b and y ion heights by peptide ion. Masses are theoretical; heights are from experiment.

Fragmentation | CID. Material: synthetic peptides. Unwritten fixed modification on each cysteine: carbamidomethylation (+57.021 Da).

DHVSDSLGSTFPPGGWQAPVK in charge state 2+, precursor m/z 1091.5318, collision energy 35
343.234, int 2 "y3"
352.162, int 3 "b3"
414.271, int 3 "y4"
439.194, int 2 "b4"
500.223, int 1 "b10^2"
542.330, int 2 "y5"
554.221, int 3 "b5"
592.317, int 1 "y11^2"
622.283, int 1 "b12^2"
641.253, int 3 "b6"
670.810, int 1 "b13^2"
686.356, int 1 "y13^2"
699.320, int 1 "b14^2"
727.831, int 1 "b15^2"
728.409, int 2 "y6"
754.337, int 7 "b7"
771.409, int 1 "y15^2"
785.430, int 3 "y7"
811.358, int 5 "b8"
814.925, int 1 "y16^2"
842.452, int 2 "y8"
872.439, int 2 "y17^2"
884.900, int 2 "b17^2"
898.390, int 5 "b9"
915.955, int 3 "y18^2"
920.418, int 3 "b18^2"
939.505, int 8 "y9"
965.489, int 2 "y19^2"
999.438, int 9 "b10"
1018.479, int 7 "b20^2"
1034.018, int 4 "y20^2"
1036.557, int 100 "y10"
1146.506, int 33 "b11"
1183.626, int 15 "y11"
1243.559, int 4 "b12"
1284.674, int 7 "y12"
1340.612, int 2 "b13"
1371.706, int 6 "y13"
1397.633, int 2 "b14"
1428.727, int 16 "y14"
1454.655, int 2 "b15"
1541.811, int 2 "y15"
1628.843, int 5 "y16"
1640.734, int 2 "b16"
1743.870, int 2 "y17"
1768.792, int 2 "b17"
1830.902, int 5 "y18"
1839.830, int 6 "b18"
1929.970, int 1 "y19"

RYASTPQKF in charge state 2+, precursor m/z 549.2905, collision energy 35
166.086, int 2 "y1"
260.150, int 1 "y4^2"
294.181, int 17 "y2"
310.674, int 1 "y5^2"
320.172, int 1 "b2"
354.190, int 17 "y6^2"
391.209, int 5 "b3"
422.240, int 1 "y3"
466.751, int 5 "b8^2"
478.241, int 7 "b4"
519.293, int 19 "y4"
579.289, int 56 "b5"
620.340, int 1 "y5"
676.341, int 2 "b6"
707.372, int 2 "y6"
804.400, int 100 "b7"
932.495, int 10 "b8"

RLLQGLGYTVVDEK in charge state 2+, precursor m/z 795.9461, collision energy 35
270.192, int 1 "b2"
276.155, int 26 "y2"
383.277, int 4 "b3"
391.182, int 22 "y3"
451.266, int 1 "b8^2"
490.251, int 20 "y4"
501.790, int 2 "b9^2"
511.335, int 11 "b4"
512.271, int 3 "y9^2"
540.782, int 1 "y10^2"
551.324, int 3 "b10^2"
568.357, int 4 "b5"
589.319, int 8 "y5"
600.859, int 2 "b11^2"
658.372, int 3 "b12^2"
661.354, int 1 "y12^2"
681.441, int 23 "b6"
690.367, int 12 "y6"
722.893, int 3 "b13^2"
738.462, int 11 "b7"
853.430, int 3 "y7"
901.525, int 20 "b8"
910.452, int 12 "y8"
1002.573, int 18 "b9"
1023.536, int 2 "y9"
1080.557, int 7 "y10"
1101.641, int 44 "b10"
1200.710, int 49 "b11"
1208.616, int 2 "y11"
1315.737, int 100 "b12"
1321.700, int 1 "y12"
1434.784, int 2 "y13"
1444.779, int 27 "b13"

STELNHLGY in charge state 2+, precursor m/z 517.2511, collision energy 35
182.081, int 30 "y1"
189.087, int 27 "b2"
239.103, int 30 "y2"
245.126, int 1 "y4^2"
302.148, int 1 "y5^2"
318.130, int 19 "b3"
352.187, int 16 "y3"
358.690, int 1 "y6^2"
398.203, int 1 "b7^2"
423.211, int 16 "y7^2"
426.714, int 6 "b8^2"
431.214, int 20 "b4"
473.735, int 13 "y8^2"
489.246, int 18 "y4"
545.257, int 5 "b5"
603.289, int 60 "y5"
682.315, int 22 "b6"
716.373, int 64 "y6"
795.400, int 46 "b7"
845.415, int 100 "y7"
852.421, int 49 "b8"
946.463, int 1 "y8"

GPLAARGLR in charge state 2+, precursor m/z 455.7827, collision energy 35
155.081, int 34 "b2"
175.119, int 70 "y1"
251.166, int 4 "y4^2"
268.166, int 25 "b3"
283.674, int 1 "b6^2"
286.685, int 6 "y5^2"
288.203, int 5 "y2"
312.185, int 6 "b7^2"
322.204, int 18 "y6^2"
339.203, int 16 "b4"
345.224, int 56 "y3"
368.727, int 3 "b8^2"
378.746, int 15 "y7^2"
410.240, int 10 "b5"
501.326, int 7 "y4"
566.341, int 30 "b6"
572.363, int 13 "y5"
623.362, int 10 "b7"
643.400, int 19 "y6"
736.446, int 100 "b8"
756.484, int 8 "y7"
853.537, int 1 "y8"

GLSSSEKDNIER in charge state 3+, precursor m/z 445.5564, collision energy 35
152.584, int 1 "y2^2"
171.113, int 100 "b2"
175.119, int 9 "y1"
258.145, int 33 "b3"
304.162, int 67 "y2"
323.661, int 4 "y5^2"
387.709, int 14 "y6^2"
417.246, int 31 "y3"
432.209, int 9 "b5"
459.712, int 9 "b9^2"
516.254, int 1 "b10^2"
531.289, int 24 "y4"
561.251, int 3 "b6"
639.320, int 1 "y11^2"
646.315, int 9 "y5"
689.346, int 1 "b7"
774.410, int 1 "y6"
804.373, int 3 "b8"
903.453, int 1 "y7"
918.416, int 3 "b9"
990.485, int 1 "y8"
1031.500, int 1 "b10"

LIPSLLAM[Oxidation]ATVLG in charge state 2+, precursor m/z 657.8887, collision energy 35
189.123, int 5 "y2"
227.175, int 8 "b2"
288.192, int 3 "y3"
324.228, int 1 "b3"
389.239, int 4 "y4"
411.260, int 6 "b4"
460.277, int 6 "y5"
524.344, int 6 "b5"
607.312, int 58 "y6"
637.428, int 36 "b6"
678.349, int 21 "y7"
708.465, int 12 "b7"
791.433, int 10 "y8"
855.501, int 8 "b8"
904.517, int 6 "y9"
926.538, int 9 "b9"
991.549, int 1 "y10"
1027.586, int 7 "b10"
1088.602, int 5 "y11"
1126.654, int 100 "b11"
1201.686, int 2 "y12"
1239.738, int 1 "b12"

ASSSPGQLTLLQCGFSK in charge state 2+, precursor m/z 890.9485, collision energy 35
333.140, int 1 "b4"
381.213, int 2 "y3"
430.193, int 1 "b5"
438.235, int 4 "y4"
487.215, int 1 "b6"
527.273, int 1 "y9^2"
598.265, int 16 "y5"
615.273, int 3 "b7"
647.845, int 1 "y11^2"
676.356, int 1 "y12^2"
724.882, int 100 "y13^2"
726.324, int 41 "y6"
728.357, int 6 "b8"
768.398, int 22 "y14^2"
811.914, int 8 "y15^2"
829.405, int 3 "b9"
839.408, int 23 "y7"
855.430, int 2 "y16^2"
942.489, int 4 "b10"
952.492, int 15 "y8"
1053.540, int 25 "y9"
1055.573, int 12 "b11"
1166.624, int 18 "y10"
1183.632, int 4 "b12"
1294.682, int 2 "y11"
1343.662, int 2 "b13"
1351.704, int 3 "y12"
1400.684, int 1 "b14"
1448.757, int 14 "y13"
1535.789, int 1 "y14"
1547.752, int 2 "b15"
1622.821, int 1 "y15"
1634.784, int 1 "b16"

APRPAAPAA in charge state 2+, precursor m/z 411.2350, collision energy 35
161.092, int 1 "y2"
169.097, int 10 "b2"
247.148, int 1 "b5^2"
258.145, int 55 "y3"
282.666, int 1 "b6^2"
325.198, int 3 "b3"
327.190, int 1 "y7^2"
329.182, int 2 "y4"
331.193, int 41 "b7^2"
366.711, int 100 "b8^2"
375.716, int 4 "y8^2"
400.219, int 1 "y5"
422.251, int 1 "b4"
493.288, int 4 "b5"
497.272, int 3 "y6"
564.325, int 78 "b6"
653.373, int 1 "y7"
661.378, int 1 "b7"
732.415, int 4 "b8"
750.426, int 1 "y8"